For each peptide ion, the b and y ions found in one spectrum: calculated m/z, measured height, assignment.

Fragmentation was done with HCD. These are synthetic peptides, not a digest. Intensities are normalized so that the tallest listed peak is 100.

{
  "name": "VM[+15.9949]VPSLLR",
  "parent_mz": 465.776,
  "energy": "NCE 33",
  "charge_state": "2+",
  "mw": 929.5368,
  "mz": [175.1190, 247.1111, 293.1896, 346.1795, 488.3191, 585.3719, 684.4403, 831.4757],
  "h": [15, 52, 6, 5, 4, 100, 49, 5],
  "ion": ["y1", "b2", "y5++", "b3", "y4", "y5", "y6", "y7"]
}

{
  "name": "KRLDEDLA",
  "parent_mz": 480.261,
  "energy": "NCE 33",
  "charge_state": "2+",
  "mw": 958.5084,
  "mz": [203.1390, 257.1608, 321.6821, 379.1956, 398.2874, 435.7376, 513.3143, 642.3569, 757.3839, 870.4680],
  "h": [9, 4, 5, 57, 2, 12, 14, 12, 100, 9],
  "ion": ["y2", "b4++", "b5++", "b6++", "b3", "b7++", "b4", "b5", "b6", "b7"]
}

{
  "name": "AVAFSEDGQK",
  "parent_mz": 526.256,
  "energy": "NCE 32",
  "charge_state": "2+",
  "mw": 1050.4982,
  "mz": [147.1128, 171.1128, 242.1499, 275.1714, 332.1928, 405.6851, 447.2198, 576.2624, 663.2944, 810.3629, 881.4000, 980.4683],
  "h": [3, 70, 22, 2, 22, 4, 11, 10, 57, 43, 100, 2],
  "ion": ["y1", "b2", "b3", "y2", "y3", "y7++", "y4", "y5", "y6", "y7", "y8", "y9"]
}

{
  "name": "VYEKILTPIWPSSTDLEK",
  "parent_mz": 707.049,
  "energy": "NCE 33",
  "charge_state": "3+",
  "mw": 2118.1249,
  "mz": [147.1128, 263.1390, 276.1554, 389.2395, 392.1816, 438.7191, 472.7762, 504.2664, 520.2766, 531.7587, 588.3008, 605.3141, 622.3579, 633.3607, 687.3510, 692.3461, 746.4447, 779.3781, 847.4924, 876.4309, 944.5452, 1057.6292, 1062.5103],
  "h": [6, 7, 4, 7, 4, 36, 3, 5, 4, 4, 3, 4, 1, 11, 1, 18, 9, 27, 13, 100, 3, 15, 14],
  "ion": ["y1", "b2", "y2", "y3", "b3", "y8++", "b8++", "y4", "b4", "y9++", "y10++", "y5", "b10++", "b5", "y12++", "y6", "b6", "y7", "b7", "y8", "b8", "b9", "y9"]
}

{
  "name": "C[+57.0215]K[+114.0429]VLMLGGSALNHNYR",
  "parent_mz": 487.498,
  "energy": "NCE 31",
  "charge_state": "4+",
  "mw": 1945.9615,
  "mz": [175.1190, 295.1457, 308.1678, 338.1823, 352.1672, 373.6880, 401.2073, 403.1758, 408.7092, 444.2278, 452.2252, 487.2515, 487.7438, 502.2442, 516.2545, 537.2694, 544.7653, 589.2841, 596.3176, 601.3073, 615.3283, 666.8275, 703.3270, 723.3695, 746.3688, 748.3790, 816.4111, 859.4528, 887.4482, 974.4802, 1088.5232],
  "h": [6, 4, 2, 3, 4, 3, 2, 3, 9, 9, 8, 56, 21, 8, 16, 2, 100, 16, 2, 32, 15, 4, 26, 2, 26, 3, 16, 2, 4, 2, 3],
  "ion": ["y1", "y4++", "b4++", "y2", "y5++", "b5++", "y11+++", "b2", "y6++", "y7++", "y3", "b8++", "y8++", "b3", "y9++", "b14+++", "y10++", "y4", "y15+++", "y11++", "b4", "y12++", "y5", "y13++", "b5", "b13++", "y6", "b6", "y7", "y8", "y10"]
}

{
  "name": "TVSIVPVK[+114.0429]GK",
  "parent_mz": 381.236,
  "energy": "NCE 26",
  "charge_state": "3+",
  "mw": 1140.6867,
  "mz": [147.1128, 201.1234, 204.1343, 288.1554, 321.7003, 371.2345, 401.2395, 446.2722, 500.3079, 545.3406, 642.3933, 741.4617],
  "h": [14, 68, 9, 9, 50, 9, 11, 49, 9, 21, 100, 14],
  "ion": ["y1", "b2", "y2", "b3", "y5++", "y6++", "b4", "y3", "b5", "y4", "y5", "y6"]
}

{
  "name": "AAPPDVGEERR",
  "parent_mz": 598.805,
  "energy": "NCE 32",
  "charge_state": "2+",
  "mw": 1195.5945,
  "mz": [143.0815, 175.1190, 240.1343, 331.2201, 373.2012, 430.7147, 460.2627, 479.2411, 527.7675, 563.2860, 589.3052, 646.3267, 745.3951, 860.4221, 957.4749, 1022.4902, 1054.5276],
  "h": [1, 9, 1, 7, 33, 5, 3, 11, 100, 7, 1, 2, 7, 2, 9, 2, 2],
  "ion": ["b2", "y1", "b3", "y2", "y6++", "y7++", "y3", "y8++", "y9++", "y10++", "y4", "y5", "y6", "y7", "y8", "b10", "y9"]
}

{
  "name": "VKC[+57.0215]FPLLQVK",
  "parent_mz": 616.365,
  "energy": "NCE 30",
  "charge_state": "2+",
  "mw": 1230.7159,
  "mz": [147.1128, 228.1707, 246.1812, 374.2398, 388.2013, 487.3239, 502.7835, 535.2697, 566.8310, 600.4079, 697.4607, 844.5291, 986.5492, 1004.5598],
  "h": [26, 32, 10, 11, 21, 7, 2, 7, 44, 5, 70, 39, 8, 100],
  "ion": ["y1", "b2", "y2", "y3", "b3", "y4", "y8++", "b4", "y9++", "y5", "y6", "y7", "b8", "y8"]
}